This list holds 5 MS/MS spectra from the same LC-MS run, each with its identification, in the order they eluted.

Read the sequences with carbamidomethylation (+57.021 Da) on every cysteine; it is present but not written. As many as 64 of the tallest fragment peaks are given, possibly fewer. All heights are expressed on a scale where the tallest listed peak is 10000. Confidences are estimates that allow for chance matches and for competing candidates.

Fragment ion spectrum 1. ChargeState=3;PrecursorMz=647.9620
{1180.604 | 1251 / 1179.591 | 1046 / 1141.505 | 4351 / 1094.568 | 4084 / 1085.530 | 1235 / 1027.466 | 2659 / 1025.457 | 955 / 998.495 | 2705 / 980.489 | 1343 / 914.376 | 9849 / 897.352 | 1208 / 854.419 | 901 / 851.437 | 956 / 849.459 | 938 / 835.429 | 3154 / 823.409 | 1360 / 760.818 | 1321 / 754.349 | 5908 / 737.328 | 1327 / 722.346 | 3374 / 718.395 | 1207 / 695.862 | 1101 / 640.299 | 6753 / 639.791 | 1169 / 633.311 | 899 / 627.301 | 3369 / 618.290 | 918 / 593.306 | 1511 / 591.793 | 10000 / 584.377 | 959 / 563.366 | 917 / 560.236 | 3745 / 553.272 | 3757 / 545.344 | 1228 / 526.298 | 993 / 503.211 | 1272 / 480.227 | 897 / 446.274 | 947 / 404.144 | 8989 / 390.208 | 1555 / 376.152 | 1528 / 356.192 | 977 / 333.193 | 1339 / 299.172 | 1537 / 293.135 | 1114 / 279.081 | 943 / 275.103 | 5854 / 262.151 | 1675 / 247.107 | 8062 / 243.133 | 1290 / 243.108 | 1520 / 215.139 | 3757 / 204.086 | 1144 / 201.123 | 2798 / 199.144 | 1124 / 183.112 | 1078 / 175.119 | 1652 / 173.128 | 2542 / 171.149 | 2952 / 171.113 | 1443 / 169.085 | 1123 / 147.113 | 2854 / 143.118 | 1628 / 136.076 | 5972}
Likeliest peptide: [Gln->pyro-Glu]-QYEVGLQNLCNSYQSR
Estimated confidence: confident, 99%
Alternatives: nothing close
Fragment matches:
{1180.604 | 1251 [?] / 1179.591 | 1046 [?] / 1141.505 | 4351 [y9] / 1094.568 | 4084 [?] / 1085.530 | 1235 [?] / 1027.466 | 2659 [y8] / 1025.457 | 955 [?] / 998.495 | 2705 [?] / 980.489 | 1343 [?] / 914.376 | 9849 [y7] / 897.352 | 1208 [y7-NH3] / 854.419 | 901 [?] / 851.437 | 956 [?] / 849.459 | 938 [?] / 835.429 | 3154 [?] / 823.409 | 1360 [?] / 760.818 | 1321 [?] / 754.349 | 5908 [y6] / 737.328 | 1327 [y6-NH3] / 722.346 | 3374 [?] / 718.395 | 1207 [?] / 695.862 | 1101 [?] / 640.299 | 6753 [y5] / 639.791 | 1169 [?] / 633.311 | 899 [?] / 627.301 | 3369 [?] / 618.290 | 918 [?] / 593.306 | 1511 [?] / 591.793 | 10000 [?] / 584.377 | 959 [?] / 563.366 | 917 [?] / 560.236 | 3745 [b5] / 553.272 | 3757 [y4] / 545.344 | 1228 [?] / 526.298 | 993 [?] / 503.211 | 1272 [b4] / 480.227 | 897 [?] / 446.274 | 947 [?] / 404.144 | 8989 [b3] / 390.208 | 1555 [y3] / 376.152 | 1528 [a3] / 356.192 | 977 [LQN internal] / 333.193 | 1339 [?] / 299.172 | 1537 [GLQ internal] / 293.135 | 1114 [?] / 279.081 | 943 [?] / 275.103 | 5854 [b2] / 262.151 | 1675 [y2] / 247.107 | 8062 [a2] / 243.133 | 1290 [?] / 243.108 | 1520 [QN internal] / 215.139 | 3757 [?] / 204.086 | 1144 [?] / 201.123 | 2798 [?] / 199.144 | 1124 [?] / 183.112 | 1078 [?] / 175.119 | 1652 [y1] / 173.128 | 2542 [?] / 171.149 | 2952 [?] / 171.113 | 1443 [GL internal] / 169.085 | 1123 [?] / 147.113 | 2854 [?] / 143.118 | 1628 [GL-CO internal] / 136.076 | 5972 [imm. Y]}

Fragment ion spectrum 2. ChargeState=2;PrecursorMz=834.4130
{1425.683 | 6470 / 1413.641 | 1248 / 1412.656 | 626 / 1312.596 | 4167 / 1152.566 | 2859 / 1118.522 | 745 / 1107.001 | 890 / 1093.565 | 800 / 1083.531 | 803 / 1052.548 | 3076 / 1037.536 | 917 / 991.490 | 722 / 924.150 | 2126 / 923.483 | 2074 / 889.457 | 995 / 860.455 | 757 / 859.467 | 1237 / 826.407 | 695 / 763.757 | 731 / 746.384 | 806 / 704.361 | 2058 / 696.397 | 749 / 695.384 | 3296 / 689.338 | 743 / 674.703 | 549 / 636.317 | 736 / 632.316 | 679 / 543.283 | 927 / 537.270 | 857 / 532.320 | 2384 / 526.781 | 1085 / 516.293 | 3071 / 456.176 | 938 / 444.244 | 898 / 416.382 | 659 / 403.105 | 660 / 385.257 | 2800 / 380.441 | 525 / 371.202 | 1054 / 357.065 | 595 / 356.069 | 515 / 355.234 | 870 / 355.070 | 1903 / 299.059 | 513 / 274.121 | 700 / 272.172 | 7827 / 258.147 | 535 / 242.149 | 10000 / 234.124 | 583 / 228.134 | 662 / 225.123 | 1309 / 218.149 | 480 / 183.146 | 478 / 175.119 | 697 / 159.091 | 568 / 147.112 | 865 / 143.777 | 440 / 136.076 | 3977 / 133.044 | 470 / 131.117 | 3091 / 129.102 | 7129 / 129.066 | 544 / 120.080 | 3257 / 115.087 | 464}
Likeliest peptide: IQLCDNDIYFIPR as its M+1 isotope
Estimated confidence: probable, 90%
Alternatives: nothing close
Fragment matches:
{1425.683 | 6470 [y11] / 1413.641 | 1248 [?] / 1412.656 | 626 [?] / 1312.596 | 4167 [y10] / 1152.566 | 2859 [y9] / 1118.522 | 745 [?] / 1107.001 | 890 [?] / 1093.565 | 800 [?] / 1083.531 | 803 [?] / 1052.548 | 3076 [?] / 1037.536 | 917 [y8] / 991.490 | 722 [?] / 924.150 | 2126 [?] / 923.483 | 2074 [y7] / 889.457 | 995 [?] / 860.455 | 757 [?] / 859.467 | 1237 [?] / 826.407 | 695 [?] / 763.757 | 731 [?] / 746.384 | 806 [?] / 704.361 | 2058 [?] / 696.397 | 749 [?] / 695.384 | 3296 [y5] / 689.338 | 743 [?] / 674.703 | 549 [?] / 636.317 | 736 [?] / 632.316 | 679 [?] / 543.283 | 927 [?] / 537.270 | 857 [?] / 532.320 | 2384 [y4] / 526.781 | 1085 [?] / 516.293 | 3071 [?] / 456.176 | 938 [?] / 444.244 | 898 [?] / 416.382 | 659 [?] / 403.105 | 660 [?] / 385.257 | 2800 [y3] / 380.441 | 525 [?] / 371.202 | 1054 [?] / 357.065 | 595 [?] / 356.069 | 515 [?] / 355.234 | 870 [b3] / 355.070 | 1903 [?] / 299.059 | 513 [?] / 274.121 | 700 [LC internal] / 272.172 | 7827 [y2] / 258.147 | 535 [?] / 242.149 | 10000 [b2] / 234.124 | 583 [?] / 228.134 | 662 [?] / 225.123 | 1309 [b2-NH3] / 218.149 | 480 [?] / 183.146 | 478 [?] / 175.119 | 697 [y1] / 159.091 | 568 [?] / 147.112 | 865 [?] / 143.777 | 440 [?] / 136.076 | 3977 [imm. Y] / 133.044 | 470 [imm. C(cam)] / 131.117 | 3091 [?] / 129.102 | 7129 [?] / 129.066 | 544 [?] / 120.080 | 3257 [imm. F] / 115.087 | 464 [?]}

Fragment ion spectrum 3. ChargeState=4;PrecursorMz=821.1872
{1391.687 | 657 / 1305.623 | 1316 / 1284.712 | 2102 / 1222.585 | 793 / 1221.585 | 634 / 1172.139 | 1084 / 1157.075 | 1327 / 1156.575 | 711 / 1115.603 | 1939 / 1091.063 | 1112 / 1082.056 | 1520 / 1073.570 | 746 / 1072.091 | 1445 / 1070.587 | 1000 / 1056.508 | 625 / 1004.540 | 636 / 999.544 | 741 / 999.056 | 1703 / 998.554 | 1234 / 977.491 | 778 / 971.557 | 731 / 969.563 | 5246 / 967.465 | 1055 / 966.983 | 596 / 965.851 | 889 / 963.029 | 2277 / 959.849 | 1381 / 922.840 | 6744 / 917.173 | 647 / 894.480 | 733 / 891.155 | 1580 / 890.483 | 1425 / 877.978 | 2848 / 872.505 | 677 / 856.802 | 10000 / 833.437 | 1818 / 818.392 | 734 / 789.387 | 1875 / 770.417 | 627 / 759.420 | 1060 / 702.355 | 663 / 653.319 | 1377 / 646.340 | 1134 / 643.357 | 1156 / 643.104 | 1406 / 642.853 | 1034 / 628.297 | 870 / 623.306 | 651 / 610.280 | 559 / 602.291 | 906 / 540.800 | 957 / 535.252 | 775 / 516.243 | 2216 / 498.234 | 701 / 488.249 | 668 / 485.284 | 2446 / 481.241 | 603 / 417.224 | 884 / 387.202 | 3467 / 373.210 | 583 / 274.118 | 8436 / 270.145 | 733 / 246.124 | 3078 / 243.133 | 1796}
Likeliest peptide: SWLEPTPGALSFAGLPSSRPYGIKPEPLSAR
Estimated confidence: probable, 90%
Alternatives: nothing close
Fragment matches:
{1391.687 | 657 [?] / 1305.623 | 1316 [?] / 1284.712 | 2102 [y25++] / 1222.585 | 793 [?] / 1221.585 | 634 [?] / 1172.139 | 1084 [y22++] / 1157.075 | 1327 [?] / 1156.575 | 711 [?] / 1115.603 | 1939 [y21++] / 1091.063 | 1112 [?] / 1082.056 | 1520 [?] / 1073.570 | 746 [?] / 1072.091 | 1445 [y20++] / 1070.587 | 1000 [?] / 1056.508 | 625 [?] / 1004.540 | 636 [?] / 999.544 | 741 [?] / 999.056 | 1703 [y19++ 13C] / 998.554 | 1234 [y19++] / 977.491 | 778 [?] / 971.557 | 731 [?] / 969.563 | 5246 [?] / 967.465 | 1055 [?] / 966.983 | 596 [?] / 965.851 | 889 [y28+++] / 963.029 | 2277 [y18++] / 959.849 | 1381 [?] / 922.840 | 6744 [y27+++] / 917.173 | 647 [?] / 894.480 | 733 [?] / 891.155 | 1580 [?] / 890.483 | 1425 [y26+++] / 877.978 | 2848 [y16++] / 872.505 | 677 [?] / 856.802 | 10000 [y25+++] / 833.437 | 1818 [?] / 818.392 | 734 [?] / 789.387 | 1875 [?] / 770.417 | 627 [?] / 759.420 | 1060 [?] / 702.355 | 663 [?] / 653.319 | 1377 [?] / 646.340 | 1134 [?] / 643.357 | 1156 [?] / 643.104 | 1406 [?] / 642.853 | 1034 [?] / 628.297 | 870 [?] / 623.306 | 651 [?] / 610.280 | 559 [?] / 602.291 | 906 [?] / 540.800 | 957 [?] / 535.252 | 775 [?] / 516.243 | 2216 [b4] / 498.234 | 701 [b4-H2O] / 488.249 | 668 [a4] / 485.284 | 2446 [?] / 481.241 | 603 [?] / 417.224 | 884 [RPY internal] / 387.202 | 3467 [b3] / 373.210 | 583 [?] / 274.118 | 8436 [b2] / 270.145 | 733 [?] / 246.124 | 3078 [a2] / 243.133 | 1796 [LE internal]}

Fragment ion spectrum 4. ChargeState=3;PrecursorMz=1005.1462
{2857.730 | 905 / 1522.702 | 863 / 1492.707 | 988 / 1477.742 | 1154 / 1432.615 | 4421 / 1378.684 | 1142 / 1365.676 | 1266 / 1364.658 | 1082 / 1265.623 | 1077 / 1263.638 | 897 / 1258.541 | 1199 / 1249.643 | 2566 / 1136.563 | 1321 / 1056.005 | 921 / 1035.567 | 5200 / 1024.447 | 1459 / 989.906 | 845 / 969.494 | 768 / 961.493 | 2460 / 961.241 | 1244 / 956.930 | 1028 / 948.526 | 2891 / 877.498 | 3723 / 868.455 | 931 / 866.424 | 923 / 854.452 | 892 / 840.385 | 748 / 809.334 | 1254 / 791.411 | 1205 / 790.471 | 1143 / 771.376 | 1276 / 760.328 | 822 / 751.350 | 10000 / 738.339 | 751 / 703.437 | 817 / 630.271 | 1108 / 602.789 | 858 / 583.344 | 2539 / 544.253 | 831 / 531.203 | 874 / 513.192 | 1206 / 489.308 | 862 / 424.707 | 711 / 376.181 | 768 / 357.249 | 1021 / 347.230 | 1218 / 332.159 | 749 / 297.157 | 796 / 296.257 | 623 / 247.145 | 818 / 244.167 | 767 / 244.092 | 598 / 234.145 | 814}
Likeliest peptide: TEETMRFESFSSPFSSQSASSTLAALSK
Estimated confidence: probable, 90%
Alternatives: nothing close
Fragment matches:
{2857.730 | 905 [?] / 1522.702 | 863 [?] / 1492.707 | 988 [?] / 1477.742 | 1154 [?] / 1432.615 | 4421 [b12] / 1378.684 | 1142 [?] / 1365.676 | 1266 [?] / 1364.658 | 1082 [?] / 1265.623 | 1077 [?] / 1263.638 | 897 [?] / 1258.541 | 1199 [b10] / 1249.643 | 2566 [?] / 1136.563 | 1321 [?] / 1056.005 | 921 [?] / 1035.567 | 5200 [y11] / 1024.447 | 1459 [b8] / 989.906 | 845 [?] / 969.494 | 768 [?] / 961.493 | 2460 [?] / 961.241 | 1244 [?] / 956.930 | 1028 [?] / 948.526 | 2891 [y10] / 877.498 | 3723 [y9] / 868.455 | 931 [?] / 866.424 | 923 [?] / 854.452 | 892 [?] / 840.385 | 748 [?] / 809.334 | 1254 [?] / 791.411 | 1205 [y16++] / 790.471 | 1143 [y8] / 771.376 | 1276 [?] / 760.328 | 822 [?] / 751.350 | 10000 [?] / 738.339 | 751 [?] / 703.437 | 817 [y7] / 630.271 | 1108 [?] / 602.789 | 858 [?] / 583.344 | 2539 [?] / 544.253 | 831 [?] / 531.203 | 874 [?] / 513.192 | 1206 [?] / 489.308 | 862 [y5] / 424.707 | 711 [?] / 376.181 | 768 [?] / 357.249 | 1021 [?] / 347.230 | 1218 [y3] / 332.159 | 749 [SPF internal] / 297.157 | 796 [?] / 296.257 | 623 [?] / 247.145 | 818 [?] / 244.167 | 767 [?] / 244.092 | 598 [?] / 234.145 | 814 [y2]}

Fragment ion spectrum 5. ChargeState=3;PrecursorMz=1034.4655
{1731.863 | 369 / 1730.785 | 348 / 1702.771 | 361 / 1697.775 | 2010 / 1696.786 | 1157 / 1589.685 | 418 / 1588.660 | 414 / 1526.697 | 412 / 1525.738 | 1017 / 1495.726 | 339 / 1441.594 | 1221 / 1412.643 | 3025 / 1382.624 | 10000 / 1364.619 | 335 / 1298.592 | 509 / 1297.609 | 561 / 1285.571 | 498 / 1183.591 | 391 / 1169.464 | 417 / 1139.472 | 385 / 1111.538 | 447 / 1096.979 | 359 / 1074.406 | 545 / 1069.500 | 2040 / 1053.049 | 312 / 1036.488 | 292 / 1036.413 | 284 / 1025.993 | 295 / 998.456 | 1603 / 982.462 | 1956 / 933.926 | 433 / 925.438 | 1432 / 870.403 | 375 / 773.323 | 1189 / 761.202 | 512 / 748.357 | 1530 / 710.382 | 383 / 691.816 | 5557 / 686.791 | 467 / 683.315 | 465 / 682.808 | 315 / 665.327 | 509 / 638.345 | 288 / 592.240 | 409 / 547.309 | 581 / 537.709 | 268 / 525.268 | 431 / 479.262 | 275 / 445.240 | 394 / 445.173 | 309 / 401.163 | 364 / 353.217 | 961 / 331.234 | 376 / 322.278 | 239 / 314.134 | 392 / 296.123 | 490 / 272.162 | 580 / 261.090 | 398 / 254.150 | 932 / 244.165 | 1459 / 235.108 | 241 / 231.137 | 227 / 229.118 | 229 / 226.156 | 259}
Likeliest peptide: METTFYDDALNASFLPSESGPYGYSNPK
Estimated confidence: probable, 90%
Alternatives: nothing close
Fragment matches:
{1731.863 | 369 [?] / 1730.785 | 348 [?] / 1702.771 | 361 [?] / 1697.775 | 2010 [?] / 1696.786 | 1157 [?] / 1589.685 | 418 [?] / 1588.660 | 414 [b14-H2O] / 1526.697 | 412 [?] / 1525.738 | 1017 [?] / 1495.726 | 339 [y14] / 1441.594 | 1221 [b13-H2O] / 1412.643 | 3025 [y26-NH3++] / 1382.624 | 10000 [y13] / 1364.619 | 335 [y13-H2O] / 1298.592 | 509 [?] / 1297.609 | 561 [?] / 1285.571 | 498 [y12] / 1183.591 | 391 [?] / 1169.464 | 417 [?] / 1139.472 | 385 [?] / 1111.538 | 447 [?] / 1096.979 | 359 [?] / 1074.406 | 545 [b9] / 1069.500 | 2040 [y10] / 1053.049 | 312 [?] / 1036.488 | 292 [?] / 1036.413 | 284 [?] / 1025.993 | 295 [?] / 998.456 | 1603 [?] / 982.462 | 1956 [y9] / 933.926 | 433 [?] / 925.438 | 1432 [y8] / 870.403 | 375 [?] / 773.323 | 1189 [b6] / 761.202 | 512 [?] / 748.357 | 1530 [y14++] / 710.382 | 383 [?] / 691.816 | 5557 [y13++] / 686.791 | 467 [?] / 683.315 | 465 [y13-H2O++ 13C] / 682.808 | 315 [y13-H2O++] / 665.327 | 509 [y6] / 638.345 | 288 [?] / 592.240 | 409 [b5-H2O] / 547.309 | 581 [?] / 537.709 | 268 [?] / 525.268 | 431 [?] / 479.262 | 275 [?] / 445.240 | 394 [y4] / 445.173 | 309 [b4-H2O] / 401.163 | 364 [?] / 353.217 | 961 [?] / 331.234 | 376 [?] / 322.278 | 239 [?] / 314.134 | 392 [PSE internal] / 296.123 | 490 [PSE-H2O internal] / 272.162 | 580 [?] / 261.090 | 398 [b2] / 254.150 | 932 [?] / 244.165 | 1459 [y2] / 235.108 | 241 [SF internal] / 231.137 | 227 [?] / 229.118 | 229 [?] / 226.156 | 259 [y2-H2O]}

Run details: The sample was taken from Homo sapiens. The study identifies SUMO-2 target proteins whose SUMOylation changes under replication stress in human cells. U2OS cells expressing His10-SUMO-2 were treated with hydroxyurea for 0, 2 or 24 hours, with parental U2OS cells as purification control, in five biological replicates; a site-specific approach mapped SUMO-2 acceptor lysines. Sample details: strain: U2OS; treatment: hydroxyurea; time: 2 h; extract: His10-SUMO-2 conjugate purification (denaturing). The proteins had been digested by trypsin. Peptides were fragmented with HCD.